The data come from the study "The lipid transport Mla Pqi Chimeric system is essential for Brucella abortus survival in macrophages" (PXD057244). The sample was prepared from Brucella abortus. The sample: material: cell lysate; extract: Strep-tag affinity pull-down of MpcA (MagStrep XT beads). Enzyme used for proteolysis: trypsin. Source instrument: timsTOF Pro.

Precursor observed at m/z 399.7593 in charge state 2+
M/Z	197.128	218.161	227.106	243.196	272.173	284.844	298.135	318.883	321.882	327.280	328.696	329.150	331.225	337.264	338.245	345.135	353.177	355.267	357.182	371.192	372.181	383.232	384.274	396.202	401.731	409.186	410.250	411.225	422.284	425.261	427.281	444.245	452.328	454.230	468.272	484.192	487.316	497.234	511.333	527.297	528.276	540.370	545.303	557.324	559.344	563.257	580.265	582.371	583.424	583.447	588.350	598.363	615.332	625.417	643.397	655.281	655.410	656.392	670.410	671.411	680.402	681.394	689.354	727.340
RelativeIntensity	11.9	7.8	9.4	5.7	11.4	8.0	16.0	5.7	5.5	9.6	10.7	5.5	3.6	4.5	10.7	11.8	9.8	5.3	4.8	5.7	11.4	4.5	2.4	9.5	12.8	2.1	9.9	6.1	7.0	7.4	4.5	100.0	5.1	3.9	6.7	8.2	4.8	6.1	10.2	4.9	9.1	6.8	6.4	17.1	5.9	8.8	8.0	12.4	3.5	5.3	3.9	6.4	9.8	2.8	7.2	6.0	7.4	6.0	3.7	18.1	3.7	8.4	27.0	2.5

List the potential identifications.
#1 KLIPEAK (prob. 0.90)

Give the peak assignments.
a3 327.28
b3-H2O 337.26
b3-NH3 338.25
b3 355.27
y4 444.25
b4 452.33
y5 557.32
y6 670.41

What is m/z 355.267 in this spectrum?
The peak at m/z 355.267 is the ion b3, which here means the first 3 residues (KLI), charge 1+.

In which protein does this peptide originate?
DNA topoisomerase 1 (topA, Q578A3), residues 510 to 516.